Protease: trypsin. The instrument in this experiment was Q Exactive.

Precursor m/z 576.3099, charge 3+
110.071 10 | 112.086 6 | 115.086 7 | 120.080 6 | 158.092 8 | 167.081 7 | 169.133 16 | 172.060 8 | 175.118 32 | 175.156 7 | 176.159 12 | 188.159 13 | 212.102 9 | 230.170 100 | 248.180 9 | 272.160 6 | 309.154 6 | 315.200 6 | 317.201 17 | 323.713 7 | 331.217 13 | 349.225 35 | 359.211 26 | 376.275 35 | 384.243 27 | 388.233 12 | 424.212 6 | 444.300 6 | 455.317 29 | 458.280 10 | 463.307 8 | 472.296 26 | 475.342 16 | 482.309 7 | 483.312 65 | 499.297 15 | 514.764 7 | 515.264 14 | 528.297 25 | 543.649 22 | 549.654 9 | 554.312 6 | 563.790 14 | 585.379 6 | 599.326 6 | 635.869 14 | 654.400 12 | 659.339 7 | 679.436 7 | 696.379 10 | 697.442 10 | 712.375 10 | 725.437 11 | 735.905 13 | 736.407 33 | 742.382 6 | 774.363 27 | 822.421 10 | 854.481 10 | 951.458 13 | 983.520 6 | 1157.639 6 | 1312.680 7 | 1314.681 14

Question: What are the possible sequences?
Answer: (tmt)-ELLS(ph)AEENK(tmt)R, 99%

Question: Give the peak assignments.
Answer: intact tag at 230.170 | y1 at 175.118 | b1 at 359.211 | b2 at 472.296 | p-H3PO4 3+ at 543.649 | y9-H3PO4 2+ at 635.869 | a1 at 331.217 | b4-H3PO4 at 654.400 | y4 2+ at 388.233 | b5-H3PO4 at 725.437 | b6-H3PO4 at 854.481 | y1-NH3 at 158.092 | y3 2+ at 323.713 | y8-H3PO4 at 1157.639 | R-NH3 immonium at 112.086 | a2 at 444.300 | y3-NH3 2+ at 315.200 | b7-H3PO4 at 983.520 | b3 at 585.379

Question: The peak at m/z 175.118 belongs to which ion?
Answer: Ion: y1. m/z: 175.118. Corresponds to the last residue (R), charge 1+.